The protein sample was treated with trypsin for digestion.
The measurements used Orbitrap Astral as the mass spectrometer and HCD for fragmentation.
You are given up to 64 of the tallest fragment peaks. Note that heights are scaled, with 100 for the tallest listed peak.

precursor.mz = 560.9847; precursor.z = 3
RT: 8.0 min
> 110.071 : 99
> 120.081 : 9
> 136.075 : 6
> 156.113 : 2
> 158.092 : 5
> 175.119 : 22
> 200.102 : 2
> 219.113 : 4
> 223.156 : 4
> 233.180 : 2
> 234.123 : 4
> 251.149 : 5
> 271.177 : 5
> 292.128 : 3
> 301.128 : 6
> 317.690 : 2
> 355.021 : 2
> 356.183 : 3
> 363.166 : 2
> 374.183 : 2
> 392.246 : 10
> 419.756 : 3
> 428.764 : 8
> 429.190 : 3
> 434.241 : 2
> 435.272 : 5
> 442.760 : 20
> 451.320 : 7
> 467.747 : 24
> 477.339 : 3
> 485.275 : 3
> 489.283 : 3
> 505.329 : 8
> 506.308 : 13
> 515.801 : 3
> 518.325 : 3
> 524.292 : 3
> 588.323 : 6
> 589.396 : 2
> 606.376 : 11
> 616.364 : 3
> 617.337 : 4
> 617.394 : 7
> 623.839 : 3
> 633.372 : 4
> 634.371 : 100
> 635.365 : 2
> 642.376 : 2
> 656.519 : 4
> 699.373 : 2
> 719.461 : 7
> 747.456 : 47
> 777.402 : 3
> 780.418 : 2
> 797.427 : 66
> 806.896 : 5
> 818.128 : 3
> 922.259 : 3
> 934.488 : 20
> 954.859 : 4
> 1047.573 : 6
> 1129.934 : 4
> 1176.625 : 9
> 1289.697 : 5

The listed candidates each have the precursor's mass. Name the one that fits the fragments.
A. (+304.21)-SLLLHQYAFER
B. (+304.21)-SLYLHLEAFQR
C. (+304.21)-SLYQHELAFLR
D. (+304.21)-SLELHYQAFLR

(+304.21)-SLELHYQAFLR, candidate D. Matched b and y ions: 5 for A, 6 for B, 9 for C and 18 for D.

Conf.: 0.99
Labelled peaks: 110.071: imm. H, 120.081: imm. F, 136.075: imm. Y, 158.092: y1-NH3, 175.119: y1, 200.102: int(QA), 219.113: int(AF), 223.156: int(LH-CO), 251.149: int(LH), 271.177: y2-NH3, 292.128: int(YQ), 301.128: int(HY), 317.690: y5(2+), 363.166: int(YQA), 392.246: b1, 429.190: int(HYQ), 435.272: y3, 442.760: b5(2+), 467.747: y7(2+), 477.339: a2, 489.283: y4-NH3, 505.329: b2, 506.308: y4, 524.292: b6(2+), 588.323: b7(2+), 606.376: a3, 616.364: b3-H2O, 617.337: y5-NH3, 623.839: b8(2+), 634.371: b3, 719.461: a4, 747.456: b4, 797.427: y6, 934.488: y7, 1047.573: b6, 1176.625: y9, 1289.697: y10